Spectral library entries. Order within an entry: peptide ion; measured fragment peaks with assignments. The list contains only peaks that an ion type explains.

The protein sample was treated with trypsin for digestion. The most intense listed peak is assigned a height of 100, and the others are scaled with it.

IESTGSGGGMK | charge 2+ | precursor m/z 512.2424
102.055:4.5 immonium E
129.102:3.9 y1-H2O
130.086:1.6 y1-NH3
147.113:5.0 y1
161.092:1.2 int(ST-CO)
171.076:2.0 int(ST-H2O)
189.087:3.2 int(ST)
215.139:68.2 a2
243.134:34.2 b2
278.153:4.7 y2
312.154:1.2 b3-H2O
330.166:2.6 b3
335.175:7.8 y3
392.196:10.9 y4
449.217:15.2 y5
536.248:10.6 y6
593.270:32.0 y7
676.307:1.6 y8-H2O
694.317:15.8 y8
763.340:8.8 y9-H2O
781.349:100.0 y9
892.380:13.1 y10-H2O
910.392:25.3 y10
Assignment confidence: secure, 99%

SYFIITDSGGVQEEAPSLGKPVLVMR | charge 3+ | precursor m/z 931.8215
120.081:38.3 immonium F
136.076:18.2 immonium Y
175.119:15.7 y1
223.107:33.3 a2
233.165:16.7 int(FI-CO)
251.102:60.1 b2
261.159:13.8 int(FI)
306.159:9.5 y2
398.170:100.0 b3
483.258:12.4 a4
511.254:30.4 b4
714.431:44.4 y6
827.454:12.2 y15++
899.548:22.4 y8
905.499:8.2 y17++
934.007:12.1 y18++
977.524:19.1 y19++
1035.035:16.9 y20++
1085.559:44.7 y21++
1142.102:30.1 y22++
1196.716:74.4 y11
1267.756:22.4 y12
1396.796:12.3 y13
1525.846:8.5 y14
Assignment confidence: secure, 99%